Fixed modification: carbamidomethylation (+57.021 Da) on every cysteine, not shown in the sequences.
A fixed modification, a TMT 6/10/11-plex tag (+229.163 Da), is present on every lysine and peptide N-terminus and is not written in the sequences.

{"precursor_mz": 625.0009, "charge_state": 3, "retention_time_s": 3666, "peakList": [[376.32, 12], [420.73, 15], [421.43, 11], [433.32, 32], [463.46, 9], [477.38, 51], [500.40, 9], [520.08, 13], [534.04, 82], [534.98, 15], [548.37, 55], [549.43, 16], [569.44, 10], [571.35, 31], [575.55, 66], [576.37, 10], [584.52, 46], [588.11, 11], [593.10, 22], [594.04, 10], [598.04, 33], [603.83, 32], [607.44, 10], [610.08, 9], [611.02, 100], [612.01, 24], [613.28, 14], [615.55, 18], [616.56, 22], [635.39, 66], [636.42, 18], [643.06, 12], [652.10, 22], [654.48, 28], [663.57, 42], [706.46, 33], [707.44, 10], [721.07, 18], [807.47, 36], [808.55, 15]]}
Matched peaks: 376.32 (y(1)); 433.32 (y(2)); 548.37 (y(3)); 635.39 (y(4)); 706.46 (y(5)); 807.47 (y(6)); 652.10 (y(11)²⁺); 571.35 (b(3)); 420.73 (b(6)²⁺); 477.38 (b(7)²⁺); 534.04 (b(8)²⁺); 584.52 (b(9)²⁺); 663.57 (b(11)²⁺); 721.07 (b(12)²⁺); 654.48 (b(11)-H2O²⁺); 549.43 (y(3) M+1); 636.42 (y(4) M+1); 707.44 (y(5) M+1); 808.55 (y(6) M+1)
Proposed peptide: GM(+15.99)HPGDILTASN(+0.98)GK, probability 0.60; GMHP(+15.99)GDILTASN(+0.98)GK, probability 0.20; GMH(+15.99)PGDILTASN(+0.98)GK, probability 0.15
Too few site-determining ions to place the modification firmly.

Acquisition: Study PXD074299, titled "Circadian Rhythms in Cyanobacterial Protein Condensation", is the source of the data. The origin of the sample is Synechococcus elongatus PCC 7942 = FACHB-805. Experimental condition: strain: PCC 7942; time: dawn; extract: insoluble pellet fraction. The peptides come from proteins digested with trypsin. Instrument: Orbitrap Fusion Lumos (fragmentation by CID). Fragments were measured at unit resolution, so match them within 0.5 m/z.